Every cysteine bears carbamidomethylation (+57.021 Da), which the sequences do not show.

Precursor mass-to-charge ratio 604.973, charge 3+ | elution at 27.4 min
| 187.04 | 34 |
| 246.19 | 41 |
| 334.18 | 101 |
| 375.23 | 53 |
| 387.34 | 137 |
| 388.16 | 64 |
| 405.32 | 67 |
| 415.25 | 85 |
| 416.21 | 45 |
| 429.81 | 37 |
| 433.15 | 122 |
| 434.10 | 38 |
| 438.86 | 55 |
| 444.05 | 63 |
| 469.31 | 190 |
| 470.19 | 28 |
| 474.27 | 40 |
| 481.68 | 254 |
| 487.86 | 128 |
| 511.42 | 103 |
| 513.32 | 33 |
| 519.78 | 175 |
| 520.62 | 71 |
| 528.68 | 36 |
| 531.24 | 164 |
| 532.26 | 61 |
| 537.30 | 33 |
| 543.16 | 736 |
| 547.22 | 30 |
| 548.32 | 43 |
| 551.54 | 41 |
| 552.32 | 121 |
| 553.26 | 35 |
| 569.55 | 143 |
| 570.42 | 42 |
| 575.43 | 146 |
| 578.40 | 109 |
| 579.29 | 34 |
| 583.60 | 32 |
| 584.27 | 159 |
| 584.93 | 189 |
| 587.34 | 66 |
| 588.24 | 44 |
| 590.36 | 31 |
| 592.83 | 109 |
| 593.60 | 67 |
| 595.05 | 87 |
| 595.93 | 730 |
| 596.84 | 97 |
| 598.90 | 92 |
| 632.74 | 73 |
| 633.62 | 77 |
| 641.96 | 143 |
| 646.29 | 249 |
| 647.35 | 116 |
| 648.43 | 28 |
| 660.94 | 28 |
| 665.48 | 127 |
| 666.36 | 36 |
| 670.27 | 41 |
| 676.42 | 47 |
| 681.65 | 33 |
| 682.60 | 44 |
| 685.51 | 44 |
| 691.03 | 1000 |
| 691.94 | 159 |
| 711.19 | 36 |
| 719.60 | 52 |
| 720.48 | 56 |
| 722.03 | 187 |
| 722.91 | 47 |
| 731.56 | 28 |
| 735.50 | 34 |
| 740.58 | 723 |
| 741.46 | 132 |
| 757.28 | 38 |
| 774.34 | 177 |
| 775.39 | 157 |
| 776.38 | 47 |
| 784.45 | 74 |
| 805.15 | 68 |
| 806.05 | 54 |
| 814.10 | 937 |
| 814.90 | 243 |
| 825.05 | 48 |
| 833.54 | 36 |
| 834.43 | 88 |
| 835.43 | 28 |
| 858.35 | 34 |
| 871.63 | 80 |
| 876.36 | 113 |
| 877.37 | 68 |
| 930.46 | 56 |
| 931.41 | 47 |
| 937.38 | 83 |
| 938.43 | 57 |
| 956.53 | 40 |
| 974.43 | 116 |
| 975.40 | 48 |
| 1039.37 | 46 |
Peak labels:
246.19	y2+ +VK
375.23	y3+ +E
474.27	y4+ +V
531.24	y5+ +G
646.29	y6+ +D
774.34	y7+ +Q
937.38	y8+ +Y
469.31	y8++
519.78	y9++ +T
569.55	y10++ +V
691.03	y12++ +DK
740.58	y13++ +V
814.10	y14++ +F
543.16	y14+++
187.04	b2+ +AD
334.18	b3+ +F
433.15	b4+ +V
548.32	b5+ +D
676.42	b6+ +K
876.36	b8+ +VT
1039.37	b9+ +Y
584.27	b10++ +Q
641.96	b11++ +D
670.27	b12++ +G
415.25	b4-H2O+
858.35	b8-H2O+
511.42	b9-H2O++ or y9-NH3++
575.43	b10-H2O++ or y15-H2O+++
598.90	precursor-H2O+++
434.10	b4+ isotope
532.26	y5+ isotope
647.35	y6+ isotope
877.37	b8+ isotope
938.43	y8+ isotope
Putative peptide: ADFVDKVTYQDGVEVK (99%)
Bond coverage: 13 of 15
Precursor neutral mass: 1811.897 Da
Residues the ladder does not order: A1-D2, V15-K16

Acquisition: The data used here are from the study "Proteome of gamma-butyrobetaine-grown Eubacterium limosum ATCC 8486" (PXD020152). Taxon: Eubacterium limosum. Sample conditions: strain: ATCC 8486; genome: CP019962.1; material: cells; treatment: gamma-butyrobetaine as growth substrate; dose: 50 mM; medium: defined anaerobic low salt medium. The digestion used trypsin. The instrument was Orbitrap Fusion. Fragment m/z values are accurate only to about 0.5.